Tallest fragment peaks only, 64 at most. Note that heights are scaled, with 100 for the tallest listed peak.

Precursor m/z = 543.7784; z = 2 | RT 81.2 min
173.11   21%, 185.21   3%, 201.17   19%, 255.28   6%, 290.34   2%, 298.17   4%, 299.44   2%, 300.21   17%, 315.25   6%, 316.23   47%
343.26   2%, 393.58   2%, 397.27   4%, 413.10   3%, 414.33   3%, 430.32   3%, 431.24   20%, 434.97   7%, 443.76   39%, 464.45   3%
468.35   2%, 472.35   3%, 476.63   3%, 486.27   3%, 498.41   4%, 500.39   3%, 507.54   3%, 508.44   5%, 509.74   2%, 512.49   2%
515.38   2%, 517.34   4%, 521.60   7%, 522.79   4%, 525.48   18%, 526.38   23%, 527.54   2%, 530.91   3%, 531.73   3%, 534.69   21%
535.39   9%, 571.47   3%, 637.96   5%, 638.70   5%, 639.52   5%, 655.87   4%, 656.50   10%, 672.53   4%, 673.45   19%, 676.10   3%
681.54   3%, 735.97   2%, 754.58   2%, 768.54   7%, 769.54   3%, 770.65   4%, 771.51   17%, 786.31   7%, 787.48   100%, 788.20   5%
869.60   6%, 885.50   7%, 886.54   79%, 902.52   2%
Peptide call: SLVNELDMR[Label:13C(6)15N(4)]
Probability: 0.99
Runners-up: none
Elemental formula: C38[13C]6H77N9[15N]4O16S | Error: +0.7 ppm | Intensity explained: 74% | Backbone bonds with an ion: 6 of 8 | Taxon: Staphylococcus aureus | Measured neutral mass: 1085.542 Da
Ion assignments:
173.11   21% "a2", 185.21   3% "y1", 201.17   19% "b2", 255.28   6% "?", 290.34   2% "?", 298.17   4% "?", 299.44   2% "?", 300.21   17% "b3", 315.25   6% "?", 316.23   47% "y2"
343.26   2% "?", 393.58   2% "?", 397.27   4% "b4-17", 413.10   3% "?", 414.33   3% "b4", 430.32   3% "?", 431.24   20% "y3", 434.97   7% "?", 443.76   39% "y7^2+", 464.45   3% "?"
468.35   2% "?", 472.35   3% "?", 476.63   3% "?", 486.27   3% "?", 498.41   4% "?", 500.39   3% "?", 507.54   3% "?", 508.44   5% "?", 509.74   2% "?", 512.49   2% "?"
515.38   2% "a5", 517.34   4% "?", 521.60   7% "?", 522.79   4% "?", 525.48   18% "b5-18", 526.38   23% "b5-17 or y4-18", 527.54   2% "?", 530.91   3% "?", 531.73   3% "?", 534.69   21% "p-18^2+"
535.39   9% "?", 571.47   3% "?", 637.96   5% "?", 638.70   5% "?", 639.52   5% "b6-17", 655.87   4% "?", 656.50   10% "b6", 672.53   4% "?", 673.45   19% "y5", 676.10   3% "?"
681.54   3% "?", 735.97   2% "?", 754.58   2% "?", 768.54   7% "?", 769.54   3% "?", 770.65   4% "?", 771.51   17% "b7", 786.31   7% "?", 787.48   100% "y6", 788.20   5% "?"
869.60   6% "?", 885.50   7% "b8-17", 886.54   79% "y7", 902.52   2% "b8"

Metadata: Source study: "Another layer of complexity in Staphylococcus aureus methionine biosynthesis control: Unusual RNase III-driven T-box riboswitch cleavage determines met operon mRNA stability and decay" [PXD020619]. Sample: Staphylococcus aureus subsp. aureus str. Newman. The digesting enzyme was trypsin. Precursor fragmentation: CID. Low-resolution MS/MS; allow 0.5 m/z on fragment masses.